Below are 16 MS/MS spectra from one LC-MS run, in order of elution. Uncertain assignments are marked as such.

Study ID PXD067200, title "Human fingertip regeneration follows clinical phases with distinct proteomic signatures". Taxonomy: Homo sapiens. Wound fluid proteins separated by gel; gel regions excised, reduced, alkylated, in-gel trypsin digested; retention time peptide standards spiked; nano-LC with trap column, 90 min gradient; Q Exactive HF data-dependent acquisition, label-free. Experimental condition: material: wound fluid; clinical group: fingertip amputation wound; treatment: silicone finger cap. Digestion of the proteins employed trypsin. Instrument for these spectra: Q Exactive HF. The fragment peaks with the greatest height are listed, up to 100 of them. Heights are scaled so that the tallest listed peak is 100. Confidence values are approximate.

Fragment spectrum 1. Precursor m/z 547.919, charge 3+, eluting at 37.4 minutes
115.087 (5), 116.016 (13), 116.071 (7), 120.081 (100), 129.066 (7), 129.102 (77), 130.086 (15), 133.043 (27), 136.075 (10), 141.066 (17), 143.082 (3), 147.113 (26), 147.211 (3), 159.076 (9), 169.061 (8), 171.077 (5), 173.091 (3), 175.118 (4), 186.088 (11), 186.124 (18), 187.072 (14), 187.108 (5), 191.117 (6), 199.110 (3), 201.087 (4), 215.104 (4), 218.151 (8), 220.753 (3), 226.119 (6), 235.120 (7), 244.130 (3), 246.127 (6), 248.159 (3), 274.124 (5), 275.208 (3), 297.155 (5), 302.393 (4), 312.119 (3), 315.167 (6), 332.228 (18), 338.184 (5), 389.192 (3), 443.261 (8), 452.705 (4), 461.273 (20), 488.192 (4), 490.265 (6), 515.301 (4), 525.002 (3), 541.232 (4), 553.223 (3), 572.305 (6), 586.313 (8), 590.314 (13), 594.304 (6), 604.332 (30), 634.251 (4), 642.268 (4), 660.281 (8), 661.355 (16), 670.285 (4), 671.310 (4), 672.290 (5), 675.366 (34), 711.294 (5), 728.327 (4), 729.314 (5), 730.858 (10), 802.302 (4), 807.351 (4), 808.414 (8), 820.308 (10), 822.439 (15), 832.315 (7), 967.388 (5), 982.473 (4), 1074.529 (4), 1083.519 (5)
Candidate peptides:
  ADDKETC[Carbamidomethyl]FAE[Methyl]EGKK (85%)
Modifications: carbamidomethylation on C7 and methylation on E10; Matched intensity: 64%; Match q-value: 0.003; Protein: Albumin (ALB, P02768); Residues the ladder does not order: A1-D2, D3-E5
Fragment matches: 120.081 [imm. F]; 129.102 [y1-H2O]; 130.086 [y1-NH3]; 133.043 [imm. C(cam)]; 147.113 [y1]; 159.076 [a2]; 169.061 [b2-H2O]; 186.124 [int GK]; 187.072 [b2]; 187.108 [int AE[Methyl]-CO]; 215.104 [int AE[Methyl]]; 244.130 [int DK]; 275.208 [y2]; 297.155 [int EGK-H2O]; 315.167 [int EGK]; 332.228 [y3]; 338.184 [y6(2+)]; 443.261 [y4-H2O]; 461.273 [y4]; 541.232 [b5-H2O]; 586.313 [y5-H2O]; 604.332 [y5]; 642.268 [b6-H2O]; 660.281 [b6]; 675.366 [y6]; 802.302 [b7-H2O]; 820.308 [b7]; 822.439 [y7]; 967.388 [b8]; 982.473 [y8]; 1083.519 [y9]

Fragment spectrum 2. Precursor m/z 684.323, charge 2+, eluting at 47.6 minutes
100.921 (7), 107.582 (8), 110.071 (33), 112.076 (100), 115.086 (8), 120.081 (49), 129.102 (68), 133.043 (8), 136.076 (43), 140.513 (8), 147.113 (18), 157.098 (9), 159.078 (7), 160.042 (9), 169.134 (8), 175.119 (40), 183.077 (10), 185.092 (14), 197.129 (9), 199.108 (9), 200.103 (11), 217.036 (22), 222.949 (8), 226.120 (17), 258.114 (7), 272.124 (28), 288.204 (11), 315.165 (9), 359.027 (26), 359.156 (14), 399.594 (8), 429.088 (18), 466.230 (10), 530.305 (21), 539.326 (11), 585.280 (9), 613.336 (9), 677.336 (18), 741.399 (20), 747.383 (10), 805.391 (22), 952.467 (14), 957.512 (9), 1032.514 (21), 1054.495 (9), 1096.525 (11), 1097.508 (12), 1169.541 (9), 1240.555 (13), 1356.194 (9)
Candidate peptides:
  K[Formyl]DSGFQM[Oxidation]NQLR (50%)
  [Formyl]-KDSGFQM[Oxidation]NQLR (35%)
Localization is not certain.
Protein: Serotransferrin (TF, P02787)
Fragment matches, taking the likeliest candidate: 120.081 [imm. F]; 129.102 [a1]; 175.119 [y1]; 272.124 [b2]; 288.204 [y2]; 359.156 [b3]; 530.305 [y4]; 677.336 [y5]; 741.399 [y6-CH4SO]; 805.391 [y6]; 952.467 [y7]; 1096.525 [y9]

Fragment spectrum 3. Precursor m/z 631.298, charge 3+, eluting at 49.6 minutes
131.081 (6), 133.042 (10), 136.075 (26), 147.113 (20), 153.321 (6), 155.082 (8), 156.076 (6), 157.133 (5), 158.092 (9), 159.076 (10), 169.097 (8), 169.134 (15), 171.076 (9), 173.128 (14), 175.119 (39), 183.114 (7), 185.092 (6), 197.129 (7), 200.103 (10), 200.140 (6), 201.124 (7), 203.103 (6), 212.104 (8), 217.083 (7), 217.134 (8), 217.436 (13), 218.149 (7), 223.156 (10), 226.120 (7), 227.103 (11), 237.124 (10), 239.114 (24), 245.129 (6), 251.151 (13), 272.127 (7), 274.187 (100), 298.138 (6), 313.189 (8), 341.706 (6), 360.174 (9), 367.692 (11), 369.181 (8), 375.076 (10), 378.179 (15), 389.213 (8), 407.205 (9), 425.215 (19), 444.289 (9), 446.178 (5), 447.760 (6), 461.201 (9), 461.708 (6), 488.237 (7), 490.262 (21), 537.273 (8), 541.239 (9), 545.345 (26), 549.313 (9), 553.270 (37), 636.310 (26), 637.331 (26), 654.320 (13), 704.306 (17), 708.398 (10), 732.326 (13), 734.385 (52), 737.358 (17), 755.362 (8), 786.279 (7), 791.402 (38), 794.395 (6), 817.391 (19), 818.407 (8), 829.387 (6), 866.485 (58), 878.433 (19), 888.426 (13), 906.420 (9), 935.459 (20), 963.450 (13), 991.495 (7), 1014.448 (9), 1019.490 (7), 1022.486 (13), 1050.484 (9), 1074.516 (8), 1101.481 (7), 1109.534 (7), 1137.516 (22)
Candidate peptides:
  HTSVQTTS[Formyl]SGSGPFTDVR (50%)
  HTSVQTTSS[Formyl]GSGPFTDVR (35%)
Localization is not certain.
Protein: Fibronectin (FN1, P02751)
Fragment matches, taking the likeliest candidate: 155.082 [int GP]; 158.092 [y1-NH3]; 175.119 [y1]; 185.092 [int TT-H2O]; 203.103 [int TT]; 217.083 [int TS[Formyl]]; 217.134 [int PF-CO]; 237.124 [y4-NH3(2+)]; 239.114 [b2]; 245.129 [int PF]; 274.187 [y2]; 367.692 [y6(2+)]; 369.181 [b7-H2O(2+)]; 389.213 [y3]; 407.205 [b4-H2O]; 425.215 [b4]; 461.201 [int PFTD]; 490.262 [y4]; 553.270 [b5]; 636.310 [b6-H2O]; 637.331 [y5]; 654.320 [b6]; 734.385 [y6]; 737.358 [b7-H2O]; 755.362 [b7]; 791.402 [y7]; 878.433 [y8]; 935.459 [y9]; 1014.448 [b10]; 1022.486 [y10]; 1101.481 [b11]; 1137.516 [y11]

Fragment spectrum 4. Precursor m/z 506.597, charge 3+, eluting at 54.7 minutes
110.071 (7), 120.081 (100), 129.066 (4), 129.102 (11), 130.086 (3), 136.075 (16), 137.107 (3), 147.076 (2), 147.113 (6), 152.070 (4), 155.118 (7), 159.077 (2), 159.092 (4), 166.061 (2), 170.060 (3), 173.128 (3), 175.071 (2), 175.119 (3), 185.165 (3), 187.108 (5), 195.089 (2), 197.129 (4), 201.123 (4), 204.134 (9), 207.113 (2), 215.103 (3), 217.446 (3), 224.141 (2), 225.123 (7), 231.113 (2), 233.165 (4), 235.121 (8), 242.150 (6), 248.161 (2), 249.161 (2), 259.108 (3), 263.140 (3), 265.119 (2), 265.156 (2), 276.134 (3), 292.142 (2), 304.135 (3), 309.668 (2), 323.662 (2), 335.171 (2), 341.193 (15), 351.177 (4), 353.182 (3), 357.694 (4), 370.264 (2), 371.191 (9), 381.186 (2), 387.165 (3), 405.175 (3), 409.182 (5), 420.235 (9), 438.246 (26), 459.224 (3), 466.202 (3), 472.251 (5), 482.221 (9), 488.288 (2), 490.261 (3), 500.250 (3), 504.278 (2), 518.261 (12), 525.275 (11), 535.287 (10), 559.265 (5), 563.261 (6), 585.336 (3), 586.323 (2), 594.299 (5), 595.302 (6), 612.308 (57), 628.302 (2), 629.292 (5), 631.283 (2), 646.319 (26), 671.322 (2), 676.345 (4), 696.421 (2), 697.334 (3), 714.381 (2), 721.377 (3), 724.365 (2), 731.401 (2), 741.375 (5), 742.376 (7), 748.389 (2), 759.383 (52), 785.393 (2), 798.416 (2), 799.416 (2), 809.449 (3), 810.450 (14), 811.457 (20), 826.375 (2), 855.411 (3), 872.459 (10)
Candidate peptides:
  [Delta:H(2)C(2)]-SKEFQLFSSPHGK (90%)
Modifications: an acetaldehyde adduct on the N-terminus; Matched intensity: 65%; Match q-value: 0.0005; Protein: Serotransferrin (TF, P02787); Residues the ladder does not order: S1-K2
Fragment matches: 110.071 [imm. H]; 120.081 [imm. F]; 129.102 [y1-H2O]; 130.086 [y1-NH3]; 147.076 [int SS-CO]; 147.113 [y1]; 175.071 [int SS]; 187.108 [y2-NH3]; 195.089 [int HG]; 204.134 [y2]; 224.141 [b2-H2O]; 225.123 [b2-NH3]; 235.121 [int PH]; 242.150 [b2]; 263.140 [y5(2+)]; 276.134 [int FQ]; 292.142 [int PHG]; 323.662 [b5(2+)]; 341.193 [y3]; 353.182 [b3-H2O]; 371.191 [b3]; 387.165 [int EFQ-H2O]; 405.175 [int EFQ]; 409.182 [int SSPH]; 420.235 [y4-H2O]; 438.246 [y4]; 500.250 [b4-H2O]; 518.261 [b4]; 525.275 [y5]; 594.299 [y6-H2O]; 612.308 [y6]; 628.302 [b5-H2O]; 629.292 [b5-NH3]; 646.319 [b5]; 742.376 [b6-NH3]; 759.383 [y7]; 872.459 [y8]

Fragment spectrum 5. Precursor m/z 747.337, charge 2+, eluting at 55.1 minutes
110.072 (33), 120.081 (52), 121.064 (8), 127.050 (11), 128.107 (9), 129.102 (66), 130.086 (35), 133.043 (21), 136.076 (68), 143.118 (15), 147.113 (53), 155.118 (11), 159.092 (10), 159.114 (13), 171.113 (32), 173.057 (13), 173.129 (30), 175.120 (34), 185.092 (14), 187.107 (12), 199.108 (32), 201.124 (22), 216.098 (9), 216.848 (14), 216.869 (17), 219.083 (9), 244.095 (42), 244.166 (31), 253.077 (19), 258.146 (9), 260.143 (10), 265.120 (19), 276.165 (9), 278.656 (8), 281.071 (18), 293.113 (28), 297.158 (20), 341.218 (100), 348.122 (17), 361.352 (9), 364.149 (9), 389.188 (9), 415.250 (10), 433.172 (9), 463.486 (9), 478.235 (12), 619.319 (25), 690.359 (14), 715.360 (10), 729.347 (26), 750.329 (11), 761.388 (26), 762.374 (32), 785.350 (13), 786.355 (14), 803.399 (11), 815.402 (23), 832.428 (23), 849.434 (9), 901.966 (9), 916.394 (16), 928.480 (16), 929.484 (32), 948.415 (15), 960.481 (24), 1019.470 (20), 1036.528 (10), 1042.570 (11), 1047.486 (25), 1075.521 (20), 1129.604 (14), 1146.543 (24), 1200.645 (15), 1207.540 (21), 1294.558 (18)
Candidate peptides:
  AEM[Oxidation]ADQAS[Formyl]AWLTR (35%)
Fragment matches: 159.092 [imm. W]; 175.120 [y1]; 276.165 [y2]; 348.122 [b3]; 761.388 [y6]; 815.402 [y7-NH3]; 832.428 [y7]; 960.481 [y8]; 1075.521 [y9]; 1146.543 [y10]

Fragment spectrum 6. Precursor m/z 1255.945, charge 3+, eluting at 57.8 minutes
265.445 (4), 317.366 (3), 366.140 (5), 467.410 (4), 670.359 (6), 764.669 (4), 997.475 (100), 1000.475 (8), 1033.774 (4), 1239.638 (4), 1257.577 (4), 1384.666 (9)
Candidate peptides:
  SGEENPASKPTPVQDVQGDGRWMSLHHRFVADSK with an M+3 precursor (60%)
Fragment matches: 997.475 [b10]

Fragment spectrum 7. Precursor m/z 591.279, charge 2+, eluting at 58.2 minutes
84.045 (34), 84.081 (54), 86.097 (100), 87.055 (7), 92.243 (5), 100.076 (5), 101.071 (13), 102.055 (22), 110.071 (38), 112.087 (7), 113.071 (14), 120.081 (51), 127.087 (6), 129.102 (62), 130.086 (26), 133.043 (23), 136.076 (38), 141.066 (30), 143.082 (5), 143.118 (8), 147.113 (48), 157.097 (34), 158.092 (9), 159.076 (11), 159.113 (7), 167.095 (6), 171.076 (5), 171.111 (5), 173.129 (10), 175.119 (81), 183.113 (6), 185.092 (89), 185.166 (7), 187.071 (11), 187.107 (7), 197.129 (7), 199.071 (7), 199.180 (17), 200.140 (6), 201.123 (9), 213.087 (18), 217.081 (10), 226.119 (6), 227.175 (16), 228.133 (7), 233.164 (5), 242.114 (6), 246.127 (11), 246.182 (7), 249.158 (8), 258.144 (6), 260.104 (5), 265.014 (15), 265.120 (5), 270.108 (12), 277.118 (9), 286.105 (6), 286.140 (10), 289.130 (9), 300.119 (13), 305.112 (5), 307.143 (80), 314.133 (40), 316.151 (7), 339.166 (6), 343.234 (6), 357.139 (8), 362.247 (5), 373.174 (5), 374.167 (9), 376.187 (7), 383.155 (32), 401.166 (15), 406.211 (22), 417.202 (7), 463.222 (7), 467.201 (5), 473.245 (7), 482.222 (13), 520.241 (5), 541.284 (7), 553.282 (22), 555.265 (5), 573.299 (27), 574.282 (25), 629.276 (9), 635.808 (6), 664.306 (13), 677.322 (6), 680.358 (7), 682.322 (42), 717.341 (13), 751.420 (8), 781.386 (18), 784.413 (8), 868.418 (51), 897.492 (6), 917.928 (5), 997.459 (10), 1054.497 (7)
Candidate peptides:
  [Delta:H(2)C(2)]-TGESVEFVC[Carbamidomethyl]K (90%)
Modifications: an acetaldehyde adduct on the N-terminus and carbamidomethylation on C9; Matched intensity: 51%; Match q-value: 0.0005; Protein: Complement factor H (CFH, P08603); Residues the ladder does not order: T1-G2
Fragment matches: 84.045 [imm. E-H2O]; 84.081 [imm. K-NH3]; 100.076 [a1]; 102.055 [imm. E]; 120.081 [imm. F]; 129.102 [y1-H2O]; 130.086 [y1-NH3]; 133.043 [imm. C(cam)]; 147.113 [y1]; 157.097 [a2]; 185.092 [b2]; 286.140 [a3]; 289.130 [y2-H2O]; 307.143 [y2]; 314.133 [b3]; 316.151 [int ESV]; 373.174 [a4]; 376.187 [int VEF]; 383.155 [b4-H2O]; 401.166 [b4]; 406.211 [y3]; 463.222 [int SVEF]; 482.222 [b5-H2O]; 553.282 [y4]; 629.276 [b6]; 664.306 [y5-H2O]; 682.322 [y5]; 781.386 [y6]; 868.418 [y7]; 997.459 [y8]

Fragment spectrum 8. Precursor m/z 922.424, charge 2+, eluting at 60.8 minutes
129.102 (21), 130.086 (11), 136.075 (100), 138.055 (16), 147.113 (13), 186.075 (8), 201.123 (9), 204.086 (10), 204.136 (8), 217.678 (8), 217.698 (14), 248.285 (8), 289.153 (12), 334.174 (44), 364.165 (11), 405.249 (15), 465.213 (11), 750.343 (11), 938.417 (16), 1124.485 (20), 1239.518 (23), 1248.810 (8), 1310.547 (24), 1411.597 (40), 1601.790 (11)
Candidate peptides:
  LGYVTADGETSGS[Formyl]ITC[Carbamidomethyl]GK (75%)
Fragment matches: 129.102 [y1-H2O]; 130.086 [y1-NH3]; 136.075 [imm. Y]; 147.113 [y1]; 201.123 [int VT]; 204.136 [y2]; 334.174 [b3]; 364.165 [y3]; 465.213 [y4]; 750.343 [y7]; 938.417 [y9]; 1124.485 [y11]; 1239.518 [y12]; 1310.547 [y13]; 1411.597 [y14]

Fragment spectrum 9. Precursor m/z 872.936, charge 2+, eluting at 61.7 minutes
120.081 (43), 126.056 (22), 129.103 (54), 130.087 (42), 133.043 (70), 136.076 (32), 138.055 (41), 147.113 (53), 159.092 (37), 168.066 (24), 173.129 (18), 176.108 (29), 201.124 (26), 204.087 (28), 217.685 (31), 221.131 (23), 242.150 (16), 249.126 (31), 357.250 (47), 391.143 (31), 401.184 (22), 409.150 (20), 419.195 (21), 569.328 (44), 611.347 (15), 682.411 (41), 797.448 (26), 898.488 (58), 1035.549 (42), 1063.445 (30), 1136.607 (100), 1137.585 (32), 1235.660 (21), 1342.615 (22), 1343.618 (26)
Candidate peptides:
  FTC[Carbamidomethyl]TVTHTDLPS[Formyl]PLK (90%)
Modifications: carbamidomethylation on C3 and formylation on S12; Matched intensity: 67%; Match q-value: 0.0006; Residues the ladder does not order: F1-T2, P11-S12, P13-L14
Fragment matches: 120.081 [imm. F]; 129.103 [y1-H2O]; 130.087 [y1-NH3]; 133.043 [imm. C(cam)]; 147.113 [y1]; 173.129 [int TV-CO]; 201.124 [int TV]; 221.131 [a2]; 249.126 [b2]; 357.250 [y3]; 391.143 [b3-H2O]; 409.150 [b3]; 569.328 [y5]; 682.411 [y6]; 797.448 [y7]; 898.488 [y8]; 1035.549 [y9]; 1063.445 [b9]; 1136.607 [y10]; 1235.660 [y11]

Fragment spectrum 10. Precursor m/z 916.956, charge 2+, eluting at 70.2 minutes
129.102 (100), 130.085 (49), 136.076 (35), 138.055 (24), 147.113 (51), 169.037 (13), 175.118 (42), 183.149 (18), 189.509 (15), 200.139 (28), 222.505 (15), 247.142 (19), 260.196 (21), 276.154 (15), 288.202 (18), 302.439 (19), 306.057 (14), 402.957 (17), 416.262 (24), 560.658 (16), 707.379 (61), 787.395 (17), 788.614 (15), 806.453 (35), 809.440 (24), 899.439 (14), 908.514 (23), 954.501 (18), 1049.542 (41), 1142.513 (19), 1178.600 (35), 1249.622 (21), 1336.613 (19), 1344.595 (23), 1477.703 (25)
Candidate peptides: no peptide assigned

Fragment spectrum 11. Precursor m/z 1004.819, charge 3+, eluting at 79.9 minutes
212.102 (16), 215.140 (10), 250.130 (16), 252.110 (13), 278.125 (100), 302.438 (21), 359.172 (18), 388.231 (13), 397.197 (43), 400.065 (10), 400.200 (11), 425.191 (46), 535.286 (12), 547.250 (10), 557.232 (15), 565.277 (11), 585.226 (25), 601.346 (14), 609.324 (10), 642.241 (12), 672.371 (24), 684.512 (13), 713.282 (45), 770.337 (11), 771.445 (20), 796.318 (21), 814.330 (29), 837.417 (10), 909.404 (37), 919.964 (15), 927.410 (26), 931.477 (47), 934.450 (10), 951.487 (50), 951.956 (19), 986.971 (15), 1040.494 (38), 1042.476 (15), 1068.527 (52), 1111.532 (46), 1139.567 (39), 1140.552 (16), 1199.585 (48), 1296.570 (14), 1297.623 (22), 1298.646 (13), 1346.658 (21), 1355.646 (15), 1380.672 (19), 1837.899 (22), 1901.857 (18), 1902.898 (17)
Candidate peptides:
  [Delta:H(2)C(2)]-GGHFC[Carbamidomethyl]GATLIAPNFVM[Oxidation]SAAHC[Carbamidomethyl]VANVNVR (90%)
Modifications: an acetaldehyde adduct on the N-terminus, carbamidomethylation on C5, oxidation on M16 and carbamidomethylation on C21; Matched intensity: 66%; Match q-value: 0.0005; Protein: Neutrophil elastase (ELANE, P08246); Residues the ladder does not order: G1-H3, P12-M16, S17-A18, N24-V25, N26-R28
Fragment matches: 212.102 [int PN]; 215.140 [int TL]; 250.130 [a3]; 278.125 [b3]; 359.172 [int PNF]; 388.231 [y3]; 397.197 [a4]; 425.191 [b4]; 585.226 [b5]; 601.346 [y5]; 642.241 [b6]; 672.371 [y6]; 713.282 [b7]; 771.445 [y7]; 796.318 [b8-H2O]; 814.330 [b8]; 909.404 [b9-H2O]; 927.410 [b9]; 931.477 [y8]; 986.971 [y18(2+)]; 1040.494 [b10]; 1068.527 [y9]; 1111.532 [b11]; 1139.567 [y10]; 1297.623 [y12]; 1380.672 [y13-CH4SO]; 1837.899 [y17-CH4SO]

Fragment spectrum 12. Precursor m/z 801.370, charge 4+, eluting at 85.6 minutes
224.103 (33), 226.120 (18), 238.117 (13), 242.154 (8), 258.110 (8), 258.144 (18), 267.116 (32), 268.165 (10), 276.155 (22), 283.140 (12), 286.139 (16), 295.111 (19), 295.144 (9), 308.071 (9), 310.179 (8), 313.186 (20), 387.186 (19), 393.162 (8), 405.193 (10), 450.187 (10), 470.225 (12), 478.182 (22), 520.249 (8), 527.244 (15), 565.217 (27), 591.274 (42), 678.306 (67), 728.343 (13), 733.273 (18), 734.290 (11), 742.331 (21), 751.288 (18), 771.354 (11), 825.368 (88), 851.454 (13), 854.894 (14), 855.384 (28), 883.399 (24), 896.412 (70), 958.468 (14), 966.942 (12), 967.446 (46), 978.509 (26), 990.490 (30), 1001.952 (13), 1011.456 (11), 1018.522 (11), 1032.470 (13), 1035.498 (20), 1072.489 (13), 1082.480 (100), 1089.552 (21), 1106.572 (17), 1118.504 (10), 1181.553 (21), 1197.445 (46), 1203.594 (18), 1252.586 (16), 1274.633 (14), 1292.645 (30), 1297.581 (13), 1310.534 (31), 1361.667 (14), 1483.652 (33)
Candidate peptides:
  DGWHSWPIAHQWPQ[Ammonia-loss]GPSAVDAAFSWEEK (25%)
  DGWHSWPIAHQ[Ammonia-loss]WPQGPSAVDAAFSWEEK (15%)
Localization is not certain.
Fragment matches, taking the likeliest candidate: 258.110 [int DAA]; 258.144 [y2-H2O]; 276.155 [y2]; 286.139 [int AVD]; 387.186 [y3-H2O]; 405.193 [y3]; 470.225 [int PSAVD]; 478.182 [b4-H2O]; 565.217 [b5-H2O]; 591.274 [y4]; 678.306 [y5]; 742.331 [b12-H2O(2+)]; 751.288 [b6-H2O]; 825.368 [y6]; 855.384 [b14(2+)]; 896.412 [y7]; 966.942 [b17-H2O(2+)]; 967.446 [y8]; 1011.456 [b18(2+)]; 1032.470 [b9-H2O]; 1082.480 [y9]; 1118.504 [b20(2+)]; 1181.553 [y10]; 1252.586 [y11]; 1297.581 [b11-H2O]; 1483.652 [b12-H2O]

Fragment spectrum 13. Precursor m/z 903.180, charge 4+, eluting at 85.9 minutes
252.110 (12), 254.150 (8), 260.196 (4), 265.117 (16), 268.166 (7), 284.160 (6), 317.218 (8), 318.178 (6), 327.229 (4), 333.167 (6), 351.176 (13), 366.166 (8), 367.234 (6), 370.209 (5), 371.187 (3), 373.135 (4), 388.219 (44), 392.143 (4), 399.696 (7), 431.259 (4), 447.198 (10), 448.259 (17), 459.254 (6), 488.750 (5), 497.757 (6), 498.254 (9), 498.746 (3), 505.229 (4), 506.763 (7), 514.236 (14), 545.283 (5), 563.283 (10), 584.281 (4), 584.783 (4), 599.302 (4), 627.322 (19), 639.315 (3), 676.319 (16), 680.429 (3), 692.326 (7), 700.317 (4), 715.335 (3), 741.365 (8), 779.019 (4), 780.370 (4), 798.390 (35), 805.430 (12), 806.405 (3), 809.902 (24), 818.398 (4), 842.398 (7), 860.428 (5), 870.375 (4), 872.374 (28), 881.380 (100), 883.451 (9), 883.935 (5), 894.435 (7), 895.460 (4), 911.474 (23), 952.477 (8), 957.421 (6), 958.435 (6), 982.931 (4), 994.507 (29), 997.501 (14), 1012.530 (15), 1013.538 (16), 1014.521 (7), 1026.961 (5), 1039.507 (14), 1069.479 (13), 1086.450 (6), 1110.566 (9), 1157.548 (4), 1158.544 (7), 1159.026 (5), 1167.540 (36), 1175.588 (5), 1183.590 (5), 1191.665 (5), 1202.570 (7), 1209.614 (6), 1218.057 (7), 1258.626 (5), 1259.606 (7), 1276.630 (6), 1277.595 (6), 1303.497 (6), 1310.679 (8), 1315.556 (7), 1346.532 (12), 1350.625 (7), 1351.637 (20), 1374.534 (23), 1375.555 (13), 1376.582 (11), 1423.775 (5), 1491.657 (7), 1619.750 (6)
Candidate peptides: no peptide assigned

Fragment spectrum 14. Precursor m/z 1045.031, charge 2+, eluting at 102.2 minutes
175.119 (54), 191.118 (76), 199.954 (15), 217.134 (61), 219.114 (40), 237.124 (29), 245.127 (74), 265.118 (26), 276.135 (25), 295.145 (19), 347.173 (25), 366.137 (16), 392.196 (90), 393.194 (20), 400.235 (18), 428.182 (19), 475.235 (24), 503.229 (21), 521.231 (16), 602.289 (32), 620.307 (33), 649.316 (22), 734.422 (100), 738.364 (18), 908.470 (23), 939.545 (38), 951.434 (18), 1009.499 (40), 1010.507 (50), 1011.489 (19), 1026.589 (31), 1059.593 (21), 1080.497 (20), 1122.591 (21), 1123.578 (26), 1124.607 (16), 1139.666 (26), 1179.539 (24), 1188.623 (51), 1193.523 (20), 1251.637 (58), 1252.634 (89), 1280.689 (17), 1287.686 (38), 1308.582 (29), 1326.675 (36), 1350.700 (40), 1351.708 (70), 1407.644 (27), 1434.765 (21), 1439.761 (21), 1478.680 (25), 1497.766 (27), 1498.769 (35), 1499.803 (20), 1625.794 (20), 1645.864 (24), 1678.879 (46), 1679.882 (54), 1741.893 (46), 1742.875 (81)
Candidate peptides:
  AFQPFFVELT[Formyl]M[Oxidation]PYSVIR (90%)
Modifications: formylation on T10 and oxidation on M11; Matched intensity: 43%; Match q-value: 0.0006; Residues the ladder does not order: P4-F5, T10-M11, P12-I16
Fragment matches: 175.119 [y1]; 191.118 [a2]; 219.114 [b2]; 347.173 [b3]; 392.196 [int PFF]; 620.307 [int PFFVE]; 734.422 [y6]; 738.364 [b6]; 1009.499 [y16(2+)]; 1010.507 [y8]; 1059.593 [y9-CH4SO]; 1123.578 [y9]; 1188.623 [y10-CH4SO]; 1252.634 [y10]; 1351.708 [y11]; 1434.765 [y12-CH4SO]; 1498.769 [y12]; 1742.875 [y14]

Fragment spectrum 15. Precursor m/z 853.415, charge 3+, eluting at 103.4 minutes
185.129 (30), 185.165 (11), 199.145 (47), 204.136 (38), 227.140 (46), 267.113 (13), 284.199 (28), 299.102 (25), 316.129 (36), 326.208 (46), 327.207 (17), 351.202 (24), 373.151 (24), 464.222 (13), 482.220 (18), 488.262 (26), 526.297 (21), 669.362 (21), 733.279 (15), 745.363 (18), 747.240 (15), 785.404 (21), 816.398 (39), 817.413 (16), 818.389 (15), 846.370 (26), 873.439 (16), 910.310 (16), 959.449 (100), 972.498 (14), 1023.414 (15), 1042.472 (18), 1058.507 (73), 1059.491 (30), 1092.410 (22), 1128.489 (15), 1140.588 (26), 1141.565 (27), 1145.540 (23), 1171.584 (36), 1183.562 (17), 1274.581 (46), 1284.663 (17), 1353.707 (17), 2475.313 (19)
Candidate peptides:
  S[Formyl]MGGKEDLIWELLNQAQEHFGK (70%)
  [Formyl]-SMGGKEDLIWELLNQAQEHFGK (15%)
Localization is not certain.
Protein: Serotransferrin (TF, P02787)
Fragment matches, taking the likeliest candidate: 204.136 [y2]; 316.129 [int WE]; 351.202 [y3]; 464.222 [y8-NH3(2+)]; 488.262 [y4]; 733.279 [b7]; 745.363 [y6]; 816.398 [y7]; 846.370 [b8]; 959.449 [b9]; 1058.507 [y9]; 1128.489 [b10-NH3]; 1145.540 [b10]; 1171.584 [y10]; 1274.581 [b11]; 1284.663 [y11]

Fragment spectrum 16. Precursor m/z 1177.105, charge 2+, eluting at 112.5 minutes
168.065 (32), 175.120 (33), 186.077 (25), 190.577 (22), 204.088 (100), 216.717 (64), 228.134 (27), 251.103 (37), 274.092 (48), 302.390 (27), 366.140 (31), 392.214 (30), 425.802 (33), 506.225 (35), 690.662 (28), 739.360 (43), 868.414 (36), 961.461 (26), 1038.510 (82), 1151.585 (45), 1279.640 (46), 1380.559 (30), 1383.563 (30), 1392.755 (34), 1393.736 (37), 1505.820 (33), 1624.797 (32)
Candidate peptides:
  DYNLNDILLQLGIEEAFTSK[Carbamidomethyl] (25%)
  DYNLNDILLQLGIEE[Carbamidomethyl]AFTSK (5%)
Localization is not certain.
Fragment matches, taking the likeliest candidate: 228.134 [int NL]; 251.103 [a2]; 392.214 [y3]; 506.225 [b4]; 739.360 [y6]; 868.414 [y7]; 961.461 [b8]; 1038.510 [y9]; 1151.585 [y10]; 1279.640 [y11]; 1505.820 [y13]